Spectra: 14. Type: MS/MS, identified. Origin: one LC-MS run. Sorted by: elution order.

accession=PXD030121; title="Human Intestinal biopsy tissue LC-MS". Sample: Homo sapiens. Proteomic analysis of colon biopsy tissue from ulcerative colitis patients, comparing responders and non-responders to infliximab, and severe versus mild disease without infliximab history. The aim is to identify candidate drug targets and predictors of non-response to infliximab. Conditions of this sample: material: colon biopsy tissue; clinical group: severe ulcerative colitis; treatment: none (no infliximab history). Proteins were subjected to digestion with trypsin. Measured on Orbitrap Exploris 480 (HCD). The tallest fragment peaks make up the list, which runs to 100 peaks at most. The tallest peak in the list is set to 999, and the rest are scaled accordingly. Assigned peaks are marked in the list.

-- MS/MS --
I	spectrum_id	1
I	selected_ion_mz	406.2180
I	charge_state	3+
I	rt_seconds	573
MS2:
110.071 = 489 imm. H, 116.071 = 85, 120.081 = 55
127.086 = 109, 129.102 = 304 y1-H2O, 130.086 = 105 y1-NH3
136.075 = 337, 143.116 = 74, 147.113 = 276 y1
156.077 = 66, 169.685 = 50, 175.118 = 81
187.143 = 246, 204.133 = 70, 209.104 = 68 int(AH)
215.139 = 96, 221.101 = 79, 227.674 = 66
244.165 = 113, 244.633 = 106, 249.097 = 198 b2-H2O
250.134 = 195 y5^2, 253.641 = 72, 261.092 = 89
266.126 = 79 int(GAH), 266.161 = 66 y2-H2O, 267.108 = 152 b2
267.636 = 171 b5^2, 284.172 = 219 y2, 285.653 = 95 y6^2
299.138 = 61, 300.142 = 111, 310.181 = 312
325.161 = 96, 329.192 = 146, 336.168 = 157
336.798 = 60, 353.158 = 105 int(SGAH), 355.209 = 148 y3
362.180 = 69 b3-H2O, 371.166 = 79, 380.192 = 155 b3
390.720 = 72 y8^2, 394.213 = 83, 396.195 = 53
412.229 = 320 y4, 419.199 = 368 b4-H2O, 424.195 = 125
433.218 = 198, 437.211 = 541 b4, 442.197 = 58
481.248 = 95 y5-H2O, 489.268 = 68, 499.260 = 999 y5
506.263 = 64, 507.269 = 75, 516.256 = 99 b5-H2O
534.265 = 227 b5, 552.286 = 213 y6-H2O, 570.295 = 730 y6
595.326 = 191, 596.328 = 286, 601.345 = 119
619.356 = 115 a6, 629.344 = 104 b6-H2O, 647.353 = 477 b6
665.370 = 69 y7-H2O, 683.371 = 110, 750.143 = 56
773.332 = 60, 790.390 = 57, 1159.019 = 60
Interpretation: EHLGPLASGAHK
Chance of being right: 99%
Modifications: none | Calculated mass: 1215.6360 Da | Bond coverage: 10 of 11 | Precursor neutral mass: 1215.632 Da

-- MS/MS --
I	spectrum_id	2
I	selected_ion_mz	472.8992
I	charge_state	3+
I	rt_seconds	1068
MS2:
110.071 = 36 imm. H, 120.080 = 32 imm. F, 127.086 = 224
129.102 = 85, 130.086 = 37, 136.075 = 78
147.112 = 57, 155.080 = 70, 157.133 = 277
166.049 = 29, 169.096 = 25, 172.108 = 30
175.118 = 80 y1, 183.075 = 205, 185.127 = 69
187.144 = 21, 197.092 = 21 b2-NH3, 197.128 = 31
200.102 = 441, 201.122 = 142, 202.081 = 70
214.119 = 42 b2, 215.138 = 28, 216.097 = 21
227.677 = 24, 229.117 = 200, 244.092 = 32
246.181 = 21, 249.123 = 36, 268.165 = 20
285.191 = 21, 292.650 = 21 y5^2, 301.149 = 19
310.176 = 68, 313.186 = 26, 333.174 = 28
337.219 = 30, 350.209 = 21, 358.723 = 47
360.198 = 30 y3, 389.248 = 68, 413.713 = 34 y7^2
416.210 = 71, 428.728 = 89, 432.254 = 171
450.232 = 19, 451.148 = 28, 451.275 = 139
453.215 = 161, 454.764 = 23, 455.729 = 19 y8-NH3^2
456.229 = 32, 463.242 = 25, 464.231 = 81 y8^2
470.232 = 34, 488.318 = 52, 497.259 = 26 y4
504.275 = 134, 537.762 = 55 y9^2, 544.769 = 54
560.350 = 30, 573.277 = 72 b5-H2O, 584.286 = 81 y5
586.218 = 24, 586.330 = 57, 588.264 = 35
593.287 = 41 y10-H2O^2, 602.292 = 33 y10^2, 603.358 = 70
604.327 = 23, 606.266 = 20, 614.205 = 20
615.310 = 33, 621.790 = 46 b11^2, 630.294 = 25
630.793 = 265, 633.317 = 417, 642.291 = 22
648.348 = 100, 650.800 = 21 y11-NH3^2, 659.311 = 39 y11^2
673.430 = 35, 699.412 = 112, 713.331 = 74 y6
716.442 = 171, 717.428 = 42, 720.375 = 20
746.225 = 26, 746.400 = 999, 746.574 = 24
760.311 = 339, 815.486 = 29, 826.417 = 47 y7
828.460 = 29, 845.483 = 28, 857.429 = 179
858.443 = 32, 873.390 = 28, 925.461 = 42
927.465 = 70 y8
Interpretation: VNEFTLESHGQR
Chance of being right: 90%
Modifications: none | Calculated mass: 1415.6793 Da | Bond coverage: 10 of 11 | Precursor neutral mass: 1415.676 Da
Another precursor seems to contribute: AQIEDTLR (2+), giving b2 200.102, b3 313.186, y3 389.248, y4 504.275, y5 633.317, y6 746.400

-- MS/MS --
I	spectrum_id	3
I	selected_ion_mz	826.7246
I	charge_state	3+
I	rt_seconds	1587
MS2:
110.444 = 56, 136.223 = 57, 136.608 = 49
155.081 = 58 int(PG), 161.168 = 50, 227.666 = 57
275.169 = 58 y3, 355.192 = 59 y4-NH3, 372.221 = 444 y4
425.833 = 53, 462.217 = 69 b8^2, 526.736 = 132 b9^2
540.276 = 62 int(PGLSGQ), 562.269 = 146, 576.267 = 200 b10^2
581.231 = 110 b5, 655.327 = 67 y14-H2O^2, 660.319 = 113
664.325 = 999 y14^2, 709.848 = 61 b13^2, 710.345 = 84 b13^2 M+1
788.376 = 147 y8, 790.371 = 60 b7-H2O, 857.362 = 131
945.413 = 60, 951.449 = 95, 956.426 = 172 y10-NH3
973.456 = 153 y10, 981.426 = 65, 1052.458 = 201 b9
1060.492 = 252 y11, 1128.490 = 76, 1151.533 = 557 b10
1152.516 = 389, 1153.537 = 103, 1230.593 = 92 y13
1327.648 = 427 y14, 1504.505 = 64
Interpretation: AEHQDKVDEVPGLSGQSDDVPAGK
Chance of being right: 90%
Modifications: none | Calculated mass: 2477.1670 Da | Bond coverage: 10 of 23 | Precursor neutral mass: 2477.152 Da

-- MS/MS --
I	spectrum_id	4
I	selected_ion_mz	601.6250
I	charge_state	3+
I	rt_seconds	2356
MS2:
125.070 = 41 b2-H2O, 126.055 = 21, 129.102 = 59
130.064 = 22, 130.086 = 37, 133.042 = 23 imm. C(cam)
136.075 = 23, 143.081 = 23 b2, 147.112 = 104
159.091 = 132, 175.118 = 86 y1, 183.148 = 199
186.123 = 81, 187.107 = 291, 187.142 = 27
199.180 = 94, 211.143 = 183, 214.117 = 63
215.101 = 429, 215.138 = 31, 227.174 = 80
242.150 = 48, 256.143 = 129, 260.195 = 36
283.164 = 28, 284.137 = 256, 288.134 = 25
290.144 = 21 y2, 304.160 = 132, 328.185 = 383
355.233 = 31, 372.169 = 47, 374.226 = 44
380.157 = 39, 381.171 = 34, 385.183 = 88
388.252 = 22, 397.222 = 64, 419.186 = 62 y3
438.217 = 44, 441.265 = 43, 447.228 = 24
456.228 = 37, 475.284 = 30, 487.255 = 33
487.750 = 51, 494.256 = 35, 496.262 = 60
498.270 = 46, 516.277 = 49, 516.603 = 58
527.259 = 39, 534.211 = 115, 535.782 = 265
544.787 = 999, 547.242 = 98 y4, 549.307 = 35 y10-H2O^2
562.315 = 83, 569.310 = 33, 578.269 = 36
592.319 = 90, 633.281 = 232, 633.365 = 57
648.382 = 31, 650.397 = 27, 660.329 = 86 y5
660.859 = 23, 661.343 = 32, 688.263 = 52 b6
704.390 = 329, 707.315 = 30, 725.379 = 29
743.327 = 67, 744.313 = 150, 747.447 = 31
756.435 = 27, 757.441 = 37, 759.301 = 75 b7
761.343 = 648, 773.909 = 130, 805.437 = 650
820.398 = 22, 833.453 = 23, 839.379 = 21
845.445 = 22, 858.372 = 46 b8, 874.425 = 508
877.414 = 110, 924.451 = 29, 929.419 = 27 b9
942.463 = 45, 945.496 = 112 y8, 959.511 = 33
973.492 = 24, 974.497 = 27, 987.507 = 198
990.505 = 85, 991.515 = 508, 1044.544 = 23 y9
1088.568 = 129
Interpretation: AAC(+57.02)EQQAVALTLQEDR
Chance of being right: 90%
Modifications: carbamidomethylation on C3 | Calculated mass: 1801.8629 Da | Bond coverage: 10 of 15 | Precursor neutral mass: 1801.853 Da
Another precursor seems to contribute: IPWTAASSQLK (2+), giving y1 147.112, b2 211.143, y2 260.195, y3 388.252, b3 397.222, y4 475.284, b4 498.270, y5 562.315, y7 704.390, y8 805.437, b9 942.463, y9 991.515, y10 1088.568

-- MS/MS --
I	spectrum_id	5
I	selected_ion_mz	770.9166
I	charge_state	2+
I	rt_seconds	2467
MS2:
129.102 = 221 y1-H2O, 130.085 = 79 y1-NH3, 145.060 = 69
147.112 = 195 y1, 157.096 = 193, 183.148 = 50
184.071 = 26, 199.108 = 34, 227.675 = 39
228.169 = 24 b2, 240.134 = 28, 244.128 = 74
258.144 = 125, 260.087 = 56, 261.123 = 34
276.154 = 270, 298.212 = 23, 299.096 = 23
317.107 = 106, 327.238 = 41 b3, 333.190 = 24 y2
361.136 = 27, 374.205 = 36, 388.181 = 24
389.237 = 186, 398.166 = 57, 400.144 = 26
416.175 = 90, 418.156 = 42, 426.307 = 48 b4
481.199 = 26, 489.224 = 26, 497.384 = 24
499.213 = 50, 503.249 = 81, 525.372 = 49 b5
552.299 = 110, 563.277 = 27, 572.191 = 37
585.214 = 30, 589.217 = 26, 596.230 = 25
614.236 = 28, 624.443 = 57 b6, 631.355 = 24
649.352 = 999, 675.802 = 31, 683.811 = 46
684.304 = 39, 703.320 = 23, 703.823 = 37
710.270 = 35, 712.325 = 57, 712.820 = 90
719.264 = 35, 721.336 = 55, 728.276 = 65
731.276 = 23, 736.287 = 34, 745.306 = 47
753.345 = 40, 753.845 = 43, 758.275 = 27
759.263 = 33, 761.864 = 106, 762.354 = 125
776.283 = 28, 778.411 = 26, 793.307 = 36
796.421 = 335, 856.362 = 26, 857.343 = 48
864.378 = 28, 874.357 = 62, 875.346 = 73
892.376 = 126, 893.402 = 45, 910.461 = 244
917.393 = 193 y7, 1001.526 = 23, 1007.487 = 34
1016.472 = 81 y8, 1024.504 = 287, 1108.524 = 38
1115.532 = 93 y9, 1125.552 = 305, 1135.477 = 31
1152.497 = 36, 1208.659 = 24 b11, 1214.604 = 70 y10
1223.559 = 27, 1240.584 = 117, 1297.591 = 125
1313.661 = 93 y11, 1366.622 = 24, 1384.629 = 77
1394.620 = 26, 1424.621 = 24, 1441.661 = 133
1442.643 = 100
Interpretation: KVVVVVPNEEDWK
Chance of being right: 90%
Modifications: none | Calculated mass: 1539.8297 Da | Bond coverage: 7 of 12 | Precursor neutral mass: 1539.819 Da
Another precursor seems to contribute: VGSGDTNNFPYLEK (2+), giving b2 157.096, b3 244.128, y2 276.154, y3 389.237, b5 416.175, y4 552.299, y5 649.352, b8 745.306, y6 796.421, b9 892.376, y7 910.461, y8 1024.504, y9 1125.552, b11 1152.497, y10 1240.584, y12 1384.629, b13 1394.620, y13 1441.661

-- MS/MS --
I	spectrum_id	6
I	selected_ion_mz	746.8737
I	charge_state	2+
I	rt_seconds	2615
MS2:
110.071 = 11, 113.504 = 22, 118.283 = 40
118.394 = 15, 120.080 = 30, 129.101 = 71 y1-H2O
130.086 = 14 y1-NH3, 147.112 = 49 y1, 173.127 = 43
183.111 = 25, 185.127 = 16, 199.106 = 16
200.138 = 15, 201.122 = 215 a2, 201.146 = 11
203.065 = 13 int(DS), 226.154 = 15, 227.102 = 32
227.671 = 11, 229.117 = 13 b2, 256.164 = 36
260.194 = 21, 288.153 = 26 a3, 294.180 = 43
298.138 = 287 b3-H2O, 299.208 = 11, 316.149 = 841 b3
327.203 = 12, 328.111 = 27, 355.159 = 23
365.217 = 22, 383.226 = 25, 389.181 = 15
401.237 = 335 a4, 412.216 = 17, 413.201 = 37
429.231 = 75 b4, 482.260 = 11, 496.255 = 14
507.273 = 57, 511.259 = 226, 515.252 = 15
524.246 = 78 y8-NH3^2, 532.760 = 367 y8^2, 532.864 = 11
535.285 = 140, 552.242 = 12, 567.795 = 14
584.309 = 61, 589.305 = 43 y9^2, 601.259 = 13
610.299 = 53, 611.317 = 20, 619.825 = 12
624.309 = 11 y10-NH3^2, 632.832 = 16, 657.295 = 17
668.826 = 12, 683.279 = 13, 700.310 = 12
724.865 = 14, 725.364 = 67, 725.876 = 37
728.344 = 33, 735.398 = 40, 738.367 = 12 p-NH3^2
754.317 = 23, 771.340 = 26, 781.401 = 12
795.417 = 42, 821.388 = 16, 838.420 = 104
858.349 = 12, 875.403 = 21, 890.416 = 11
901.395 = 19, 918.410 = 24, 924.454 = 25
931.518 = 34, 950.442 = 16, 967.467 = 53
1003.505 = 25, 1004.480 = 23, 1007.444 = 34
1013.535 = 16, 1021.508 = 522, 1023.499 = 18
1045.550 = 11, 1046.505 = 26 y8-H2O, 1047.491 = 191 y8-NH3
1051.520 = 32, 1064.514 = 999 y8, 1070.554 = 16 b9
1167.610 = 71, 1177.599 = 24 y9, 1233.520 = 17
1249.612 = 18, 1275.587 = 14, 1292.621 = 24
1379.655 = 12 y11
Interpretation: LDSLQTRQQM(+15.99)EK
Chance of being right: 95%
Modifications: oxidation on M10 | Calculated mass: 1491.7351 Da | Bond coverage: 6 of 11 | Precursor neutral mass: 1491.733 Da

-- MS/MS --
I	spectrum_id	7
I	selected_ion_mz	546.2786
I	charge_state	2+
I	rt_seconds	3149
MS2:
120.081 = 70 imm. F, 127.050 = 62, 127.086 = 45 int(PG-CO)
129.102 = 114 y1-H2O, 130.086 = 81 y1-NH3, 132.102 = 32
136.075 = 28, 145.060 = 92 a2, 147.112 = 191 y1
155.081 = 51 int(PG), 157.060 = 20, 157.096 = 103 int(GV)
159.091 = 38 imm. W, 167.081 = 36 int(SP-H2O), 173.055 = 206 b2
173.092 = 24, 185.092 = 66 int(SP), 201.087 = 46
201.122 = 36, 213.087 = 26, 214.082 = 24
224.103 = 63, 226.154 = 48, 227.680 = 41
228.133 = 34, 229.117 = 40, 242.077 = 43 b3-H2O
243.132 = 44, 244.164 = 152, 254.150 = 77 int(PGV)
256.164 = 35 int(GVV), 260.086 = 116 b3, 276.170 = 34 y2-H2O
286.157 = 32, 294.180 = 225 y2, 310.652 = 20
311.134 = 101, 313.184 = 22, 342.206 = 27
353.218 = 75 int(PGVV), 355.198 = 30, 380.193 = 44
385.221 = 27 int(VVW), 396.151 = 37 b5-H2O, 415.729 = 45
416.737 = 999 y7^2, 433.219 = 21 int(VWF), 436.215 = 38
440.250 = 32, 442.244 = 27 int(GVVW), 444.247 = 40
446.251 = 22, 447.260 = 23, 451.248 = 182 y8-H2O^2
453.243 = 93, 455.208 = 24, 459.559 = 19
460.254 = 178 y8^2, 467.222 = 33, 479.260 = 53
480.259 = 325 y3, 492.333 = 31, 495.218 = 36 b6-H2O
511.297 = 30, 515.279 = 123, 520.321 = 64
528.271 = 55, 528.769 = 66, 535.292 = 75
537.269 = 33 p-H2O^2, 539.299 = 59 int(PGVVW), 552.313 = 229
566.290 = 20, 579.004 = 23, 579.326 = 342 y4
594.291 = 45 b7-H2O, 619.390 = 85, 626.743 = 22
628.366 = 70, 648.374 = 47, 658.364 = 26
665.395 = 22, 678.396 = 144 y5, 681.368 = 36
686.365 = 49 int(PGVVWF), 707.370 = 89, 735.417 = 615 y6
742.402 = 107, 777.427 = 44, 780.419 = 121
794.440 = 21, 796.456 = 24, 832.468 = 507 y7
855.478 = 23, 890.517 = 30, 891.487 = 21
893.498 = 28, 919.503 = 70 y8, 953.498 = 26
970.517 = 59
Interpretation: GDSPGVVWFK
Chance of being right: 99%
Modifications: none | Calculated mass: 1090.5447 Da | Bond coverage: 8 of 9 | Precursor neutral mass: 1090.543 Da

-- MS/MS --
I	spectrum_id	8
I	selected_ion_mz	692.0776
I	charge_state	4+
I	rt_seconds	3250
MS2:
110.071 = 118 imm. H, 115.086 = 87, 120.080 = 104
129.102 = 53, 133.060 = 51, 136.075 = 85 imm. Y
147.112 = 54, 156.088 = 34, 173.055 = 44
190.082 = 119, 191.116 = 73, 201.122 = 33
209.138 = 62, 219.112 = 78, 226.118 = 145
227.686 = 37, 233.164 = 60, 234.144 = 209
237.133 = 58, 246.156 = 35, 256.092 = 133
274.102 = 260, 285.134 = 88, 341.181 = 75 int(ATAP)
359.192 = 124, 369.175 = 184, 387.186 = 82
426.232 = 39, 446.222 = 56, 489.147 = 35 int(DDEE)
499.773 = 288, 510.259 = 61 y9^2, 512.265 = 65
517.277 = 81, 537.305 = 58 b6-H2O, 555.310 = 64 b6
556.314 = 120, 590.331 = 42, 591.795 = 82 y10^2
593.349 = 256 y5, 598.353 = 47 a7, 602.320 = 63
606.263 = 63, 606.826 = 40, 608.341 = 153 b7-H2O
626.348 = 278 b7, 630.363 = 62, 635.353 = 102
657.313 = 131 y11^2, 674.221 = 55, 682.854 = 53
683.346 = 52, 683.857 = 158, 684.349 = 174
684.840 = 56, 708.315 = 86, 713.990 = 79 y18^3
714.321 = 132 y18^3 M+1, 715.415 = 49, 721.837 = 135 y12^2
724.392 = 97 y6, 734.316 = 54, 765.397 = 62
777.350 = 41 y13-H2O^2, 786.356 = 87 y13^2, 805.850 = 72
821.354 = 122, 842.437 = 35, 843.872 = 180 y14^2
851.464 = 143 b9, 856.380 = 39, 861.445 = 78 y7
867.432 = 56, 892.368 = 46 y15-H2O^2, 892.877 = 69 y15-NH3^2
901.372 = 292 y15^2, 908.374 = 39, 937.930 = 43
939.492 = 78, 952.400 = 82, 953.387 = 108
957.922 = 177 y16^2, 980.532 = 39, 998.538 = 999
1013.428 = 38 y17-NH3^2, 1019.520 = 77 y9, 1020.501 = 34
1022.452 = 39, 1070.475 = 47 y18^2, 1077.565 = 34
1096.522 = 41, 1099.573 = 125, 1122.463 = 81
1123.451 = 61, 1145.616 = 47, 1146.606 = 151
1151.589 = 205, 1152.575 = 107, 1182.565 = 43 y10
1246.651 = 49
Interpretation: APLTATAPQLDDEEMYSAHMPAHLR
Chance of being right: 99%
Modifications: none | Calculated mass: 2764.2949 Da | Bond coverage: 13 of 24 | Precursor neutral mass: 2764.281 Da

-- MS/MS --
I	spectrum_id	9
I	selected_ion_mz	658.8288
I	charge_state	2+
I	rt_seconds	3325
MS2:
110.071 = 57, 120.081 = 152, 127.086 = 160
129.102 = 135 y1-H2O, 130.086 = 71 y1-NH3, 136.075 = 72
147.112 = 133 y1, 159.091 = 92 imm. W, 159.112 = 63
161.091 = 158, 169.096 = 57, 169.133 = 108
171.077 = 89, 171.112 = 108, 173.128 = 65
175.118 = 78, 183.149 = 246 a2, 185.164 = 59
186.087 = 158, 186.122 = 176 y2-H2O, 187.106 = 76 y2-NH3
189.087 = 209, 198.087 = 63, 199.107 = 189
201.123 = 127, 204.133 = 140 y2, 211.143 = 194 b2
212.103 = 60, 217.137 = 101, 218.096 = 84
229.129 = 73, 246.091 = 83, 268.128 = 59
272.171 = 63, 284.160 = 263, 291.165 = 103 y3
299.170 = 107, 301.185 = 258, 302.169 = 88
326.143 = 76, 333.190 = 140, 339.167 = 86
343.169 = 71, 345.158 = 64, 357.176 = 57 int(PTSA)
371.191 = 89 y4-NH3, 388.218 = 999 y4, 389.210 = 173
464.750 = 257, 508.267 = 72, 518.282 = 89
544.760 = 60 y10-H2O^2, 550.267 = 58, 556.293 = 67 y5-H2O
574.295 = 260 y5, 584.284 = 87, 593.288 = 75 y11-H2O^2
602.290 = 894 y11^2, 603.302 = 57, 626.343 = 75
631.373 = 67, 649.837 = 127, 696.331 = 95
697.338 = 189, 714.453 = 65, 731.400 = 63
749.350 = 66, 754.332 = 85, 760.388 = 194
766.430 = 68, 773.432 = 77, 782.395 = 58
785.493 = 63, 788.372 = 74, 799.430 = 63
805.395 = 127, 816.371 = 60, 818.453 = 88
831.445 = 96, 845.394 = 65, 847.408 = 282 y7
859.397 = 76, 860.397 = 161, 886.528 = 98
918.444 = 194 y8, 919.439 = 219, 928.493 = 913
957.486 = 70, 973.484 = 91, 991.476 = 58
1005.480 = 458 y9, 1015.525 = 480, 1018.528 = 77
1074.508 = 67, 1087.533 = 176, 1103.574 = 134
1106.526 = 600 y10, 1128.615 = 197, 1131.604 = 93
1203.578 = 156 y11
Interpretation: LPTSASWWPSGK
Chance of being right: 90%
Modifications: none | Calculated mass: 1315.6561 Da | Bond coverage: 10 of 11 | Precursor neutral mass: 1315.643 Da

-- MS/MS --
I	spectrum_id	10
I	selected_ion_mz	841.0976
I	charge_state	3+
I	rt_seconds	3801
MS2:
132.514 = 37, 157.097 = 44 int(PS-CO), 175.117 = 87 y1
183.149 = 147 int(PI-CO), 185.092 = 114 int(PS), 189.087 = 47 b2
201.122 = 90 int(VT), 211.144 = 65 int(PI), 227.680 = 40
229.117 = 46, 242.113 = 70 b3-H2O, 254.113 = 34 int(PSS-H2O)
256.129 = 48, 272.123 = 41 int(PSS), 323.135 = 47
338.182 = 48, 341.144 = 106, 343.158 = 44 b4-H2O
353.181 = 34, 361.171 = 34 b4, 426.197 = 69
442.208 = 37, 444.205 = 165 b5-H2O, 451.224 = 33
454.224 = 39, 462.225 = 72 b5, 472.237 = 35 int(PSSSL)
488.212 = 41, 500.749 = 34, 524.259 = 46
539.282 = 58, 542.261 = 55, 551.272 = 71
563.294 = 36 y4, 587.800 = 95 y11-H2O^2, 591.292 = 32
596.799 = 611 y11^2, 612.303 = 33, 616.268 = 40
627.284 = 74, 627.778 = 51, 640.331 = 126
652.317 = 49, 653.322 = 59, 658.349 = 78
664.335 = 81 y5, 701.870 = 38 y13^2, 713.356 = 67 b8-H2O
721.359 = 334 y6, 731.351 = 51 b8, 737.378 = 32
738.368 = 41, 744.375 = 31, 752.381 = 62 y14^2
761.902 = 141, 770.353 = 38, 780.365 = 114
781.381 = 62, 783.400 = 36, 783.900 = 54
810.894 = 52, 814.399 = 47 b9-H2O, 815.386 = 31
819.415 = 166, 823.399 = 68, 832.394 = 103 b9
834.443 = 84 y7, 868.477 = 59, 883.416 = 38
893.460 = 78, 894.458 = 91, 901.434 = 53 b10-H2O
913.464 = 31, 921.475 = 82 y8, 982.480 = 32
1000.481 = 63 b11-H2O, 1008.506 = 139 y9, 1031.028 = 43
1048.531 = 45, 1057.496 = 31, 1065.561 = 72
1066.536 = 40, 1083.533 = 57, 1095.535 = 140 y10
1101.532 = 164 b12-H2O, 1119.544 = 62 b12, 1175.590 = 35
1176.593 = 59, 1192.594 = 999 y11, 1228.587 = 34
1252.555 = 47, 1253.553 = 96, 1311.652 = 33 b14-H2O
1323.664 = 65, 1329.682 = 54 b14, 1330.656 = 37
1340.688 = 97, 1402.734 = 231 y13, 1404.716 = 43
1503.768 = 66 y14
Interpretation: STATTPTATSVTPIPSSSLGTTWTR
Chance of being right: 99%
Modifications: none | Calculated mass: 2520.2708 Da | Bond coverage: 16 of 24 | Precursor neutral mass: 2520.271 Da

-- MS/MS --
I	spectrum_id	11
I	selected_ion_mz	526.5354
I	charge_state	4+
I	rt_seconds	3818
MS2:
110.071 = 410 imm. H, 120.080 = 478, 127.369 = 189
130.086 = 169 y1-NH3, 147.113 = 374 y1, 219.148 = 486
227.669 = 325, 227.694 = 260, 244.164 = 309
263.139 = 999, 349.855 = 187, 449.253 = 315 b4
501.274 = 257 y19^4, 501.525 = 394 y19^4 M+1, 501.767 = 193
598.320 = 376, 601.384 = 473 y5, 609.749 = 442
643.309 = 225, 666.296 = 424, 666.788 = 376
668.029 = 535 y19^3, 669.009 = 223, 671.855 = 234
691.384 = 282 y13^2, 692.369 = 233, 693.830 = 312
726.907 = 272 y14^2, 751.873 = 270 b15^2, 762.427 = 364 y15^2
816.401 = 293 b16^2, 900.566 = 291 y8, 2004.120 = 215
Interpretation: TPLHMAASEGHASIVEVLLK
Chance of being right: 90%
Modifications: none | Calculated mass: 2102.1194 Da | Bond coverage: 9 of 19 | Precursor neutral mass: 2102.112 Da

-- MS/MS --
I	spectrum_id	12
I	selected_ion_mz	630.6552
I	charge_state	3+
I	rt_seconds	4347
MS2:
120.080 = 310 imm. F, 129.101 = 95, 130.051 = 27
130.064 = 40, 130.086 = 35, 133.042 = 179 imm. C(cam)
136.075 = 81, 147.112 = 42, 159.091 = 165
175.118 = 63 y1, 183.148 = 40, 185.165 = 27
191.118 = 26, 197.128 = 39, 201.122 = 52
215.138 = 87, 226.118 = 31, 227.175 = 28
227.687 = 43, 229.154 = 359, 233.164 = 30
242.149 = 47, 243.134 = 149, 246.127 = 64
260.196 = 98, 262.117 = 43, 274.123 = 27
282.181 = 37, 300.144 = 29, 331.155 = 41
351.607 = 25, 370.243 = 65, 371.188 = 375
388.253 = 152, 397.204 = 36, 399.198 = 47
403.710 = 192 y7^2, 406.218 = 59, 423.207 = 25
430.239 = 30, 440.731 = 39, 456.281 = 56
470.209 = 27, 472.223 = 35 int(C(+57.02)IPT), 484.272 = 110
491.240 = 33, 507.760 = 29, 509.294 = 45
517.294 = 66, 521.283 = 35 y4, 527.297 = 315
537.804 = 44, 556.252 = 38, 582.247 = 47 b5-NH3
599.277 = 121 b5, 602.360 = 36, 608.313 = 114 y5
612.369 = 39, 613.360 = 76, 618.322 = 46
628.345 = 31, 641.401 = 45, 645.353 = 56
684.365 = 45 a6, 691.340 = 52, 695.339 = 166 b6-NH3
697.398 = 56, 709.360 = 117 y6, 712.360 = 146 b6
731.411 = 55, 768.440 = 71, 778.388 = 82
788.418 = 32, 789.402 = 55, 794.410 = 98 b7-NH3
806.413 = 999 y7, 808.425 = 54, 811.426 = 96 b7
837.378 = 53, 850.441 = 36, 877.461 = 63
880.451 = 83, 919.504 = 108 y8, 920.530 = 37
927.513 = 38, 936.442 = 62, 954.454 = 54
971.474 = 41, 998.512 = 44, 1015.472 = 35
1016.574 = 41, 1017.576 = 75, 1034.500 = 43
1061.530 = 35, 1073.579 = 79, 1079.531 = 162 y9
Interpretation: QENLNLVC(+57.02)IPTSFQAR
Chance of being right: 99%
Modifications: carbamidomethylation on C8 | Calculated mass: 1888.9465 Da | Bond coverage: 9 of 15 | Precursor neutral mass: 1888.944 Da

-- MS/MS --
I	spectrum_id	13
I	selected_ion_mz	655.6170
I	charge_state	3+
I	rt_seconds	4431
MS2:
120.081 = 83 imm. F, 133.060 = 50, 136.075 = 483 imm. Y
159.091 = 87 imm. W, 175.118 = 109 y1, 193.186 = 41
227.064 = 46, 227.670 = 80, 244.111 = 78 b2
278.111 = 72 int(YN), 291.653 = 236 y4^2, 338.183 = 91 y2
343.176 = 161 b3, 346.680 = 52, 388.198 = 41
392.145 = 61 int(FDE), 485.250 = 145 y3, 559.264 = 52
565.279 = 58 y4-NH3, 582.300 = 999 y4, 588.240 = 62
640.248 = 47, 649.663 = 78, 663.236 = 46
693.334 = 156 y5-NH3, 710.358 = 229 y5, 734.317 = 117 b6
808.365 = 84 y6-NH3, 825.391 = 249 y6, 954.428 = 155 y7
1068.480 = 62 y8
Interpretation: WGVFDEYNEDQPFYR
Chance of being right: 99%
Modifications: none | Calculated mass: 1963.8377 Da | Bond coverage: 11 of 14 | Precursor neutral mass: 1963.829 Da

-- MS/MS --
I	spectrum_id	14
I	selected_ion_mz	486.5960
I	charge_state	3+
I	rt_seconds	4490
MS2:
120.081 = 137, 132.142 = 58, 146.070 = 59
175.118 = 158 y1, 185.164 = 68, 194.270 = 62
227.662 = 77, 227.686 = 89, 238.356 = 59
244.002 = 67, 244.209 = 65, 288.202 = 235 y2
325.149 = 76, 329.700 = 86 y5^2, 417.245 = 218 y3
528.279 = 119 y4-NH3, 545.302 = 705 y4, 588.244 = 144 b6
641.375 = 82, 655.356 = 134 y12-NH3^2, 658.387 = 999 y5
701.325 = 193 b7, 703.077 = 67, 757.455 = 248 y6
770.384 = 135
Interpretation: MDQGVGLVLQELR
Chance of being right: 99%
Modifications: none | Calculated mass: 1456.7708 Da | Bond coverage: 7 of 12 | Precursor neutral mass: 1456.766 Da